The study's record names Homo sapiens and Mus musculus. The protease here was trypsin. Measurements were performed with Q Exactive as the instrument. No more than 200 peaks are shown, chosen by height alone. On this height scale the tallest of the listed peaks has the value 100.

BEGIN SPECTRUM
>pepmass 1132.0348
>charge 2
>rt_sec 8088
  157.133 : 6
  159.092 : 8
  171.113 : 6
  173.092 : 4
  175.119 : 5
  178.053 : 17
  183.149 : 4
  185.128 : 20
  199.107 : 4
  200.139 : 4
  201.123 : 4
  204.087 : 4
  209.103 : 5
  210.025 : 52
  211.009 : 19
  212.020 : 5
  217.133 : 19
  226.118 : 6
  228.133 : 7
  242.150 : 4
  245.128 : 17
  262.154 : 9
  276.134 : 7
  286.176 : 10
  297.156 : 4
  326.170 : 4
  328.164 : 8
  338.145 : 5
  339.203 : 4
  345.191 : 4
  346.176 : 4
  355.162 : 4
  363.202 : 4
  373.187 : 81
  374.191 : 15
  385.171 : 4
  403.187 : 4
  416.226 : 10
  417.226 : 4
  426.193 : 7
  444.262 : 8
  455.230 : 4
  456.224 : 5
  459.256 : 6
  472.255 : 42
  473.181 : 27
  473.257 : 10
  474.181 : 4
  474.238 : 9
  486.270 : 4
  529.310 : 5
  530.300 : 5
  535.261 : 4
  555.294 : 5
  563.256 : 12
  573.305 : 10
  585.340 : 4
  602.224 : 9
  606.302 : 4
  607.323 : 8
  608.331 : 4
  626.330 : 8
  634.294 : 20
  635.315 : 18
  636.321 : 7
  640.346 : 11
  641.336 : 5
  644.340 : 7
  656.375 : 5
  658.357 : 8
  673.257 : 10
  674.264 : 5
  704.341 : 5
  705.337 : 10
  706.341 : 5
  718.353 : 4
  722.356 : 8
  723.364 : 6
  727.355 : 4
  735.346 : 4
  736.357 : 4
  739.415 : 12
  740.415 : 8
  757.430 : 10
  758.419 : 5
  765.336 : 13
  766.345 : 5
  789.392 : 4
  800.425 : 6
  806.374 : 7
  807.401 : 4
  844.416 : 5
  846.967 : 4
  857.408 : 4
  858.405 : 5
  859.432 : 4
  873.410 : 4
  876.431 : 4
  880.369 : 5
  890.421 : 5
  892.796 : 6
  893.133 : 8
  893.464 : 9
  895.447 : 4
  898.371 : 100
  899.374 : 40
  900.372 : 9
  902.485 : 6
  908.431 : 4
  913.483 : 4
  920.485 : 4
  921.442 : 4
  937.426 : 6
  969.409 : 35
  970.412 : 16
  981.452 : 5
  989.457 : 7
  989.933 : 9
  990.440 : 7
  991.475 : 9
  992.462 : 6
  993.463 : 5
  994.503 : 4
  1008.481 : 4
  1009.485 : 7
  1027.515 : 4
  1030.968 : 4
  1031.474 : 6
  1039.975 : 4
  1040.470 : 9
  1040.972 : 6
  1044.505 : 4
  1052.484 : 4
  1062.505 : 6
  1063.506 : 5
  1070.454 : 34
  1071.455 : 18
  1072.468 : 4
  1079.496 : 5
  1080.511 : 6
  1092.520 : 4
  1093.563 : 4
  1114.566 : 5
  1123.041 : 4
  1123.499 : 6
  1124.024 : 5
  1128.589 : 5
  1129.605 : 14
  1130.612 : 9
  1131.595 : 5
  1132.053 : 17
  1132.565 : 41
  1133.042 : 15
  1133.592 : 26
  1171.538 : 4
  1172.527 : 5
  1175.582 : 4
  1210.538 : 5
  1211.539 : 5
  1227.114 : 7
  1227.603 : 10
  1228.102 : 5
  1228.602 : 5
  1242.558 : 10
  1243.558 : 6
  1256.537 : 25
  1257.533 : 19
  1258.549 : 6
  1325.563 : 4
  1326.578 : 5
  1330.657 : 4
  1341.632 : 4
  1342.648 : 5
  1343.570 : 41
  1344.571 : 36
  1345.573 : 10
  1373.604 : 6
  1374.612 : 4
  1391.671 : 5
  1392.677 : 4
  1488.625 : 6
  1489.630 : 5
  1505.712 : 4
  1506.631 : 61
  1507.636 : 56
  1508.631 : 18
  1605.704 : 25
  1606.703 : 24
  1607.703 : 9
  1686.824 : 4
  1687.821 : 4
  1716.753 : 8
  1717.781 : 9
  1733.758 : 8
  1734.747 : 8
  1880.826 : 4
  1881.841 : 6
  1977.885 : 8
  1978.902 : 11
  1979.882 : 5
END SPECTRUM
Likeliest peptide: IATPFQVYSWTAPQAEHAMD 99%
PTMs: none | Calculated monoisotopic mass: 2262.0416 Da | Explained intensity: 60% | Cleavages seen: 14 of 19 | Neutral mass: 2262.055 Da | Stretches of unproven order: I1-A2, P13-Q14, H17-D20
Labelled peaks:
y4+ 473.181
y5+ 602.224
y6+ 673.257
y8+ 898.371
y9+ 969.409
y10+ 1070.454
y11+ 1256.537
y12+ 1343.570
y13+ 1506.631
y14+ 1605.704
y15+ 1733.758
y16+ 1880.826
y17+ 1977.885
y18++ 1039.975
b2+ 185.128
b3+ 286.176
b5+ 530.300
b6+ 658.357
b7+ 757.430
b8+ 920.485
y8-H2O+ 880.369
y12-H2O+ 1325.563
y13-H2O+ 1488.625
y18-H2O++ 1030.968
b6-H2O+ 640.346
b6-NH3+ 641.336
b7-H2O+ 739.415
b8-H2O+ 902.485
b10-H2O+ 1175.582
b18-NH3++ 991.475
a2+ 157.133
internal TP-CO 171.113
internal AT 173.092
internal TP 199.107
internal QV-CO 200.139
internal HA 209.103
internal PF-CO 217.133
internal PQ 226.118
internal QV 228.133
internal PF 245.128
internal FQ 276.134
internal APQ 297.156
internal TPF-H2O 328.164
internal AEH 338.145
internal TPF 346.176
internal PFQ 373.187
internal WTAP 456.224
internal PFQV 472.255
internal TPFQ 474.238
internal PQAEH 563.256
internal PQAEHA 634.294
internal PFQVY 635.315
internal PFQVYS 722.356
imm. W 159.092
internal PFQ isotope 374.191
internal PFQV isotope 473.257
y4+ isotope 474.181
internal PFQVY isotope 636.321
y6+ isotope 674.264
internal PFQVYS isotope 723.364
b7-H2O+ isotope 740.415
y8+ isotope 899.374
y8+ 2nd isotope 900.372
y9+ isotope 970.412
y18-H2O++ isotope 1031.474
y18++ isotope 1040.470
y18++ 2nd isotope 1040.972
y10+ isotope 1071.455
y10+ 2nd isotope 1072.468
y11+ isotope 1257.533
y12-H2O+ isotope 1326.578
y12+ isotope 1344.571
y12+ 2nd isotope 1345.573
y13-H2O+ isotope 1489.630
y13+ isotope 1507.636
y13+ 2nd isotope 1508.631
y14+ isotope 1606.703
y14+ 2nd isotope 1607.703
y15+ isotope 1734.747
y16+ isotope 1881.841
y17+ isotope 1978.902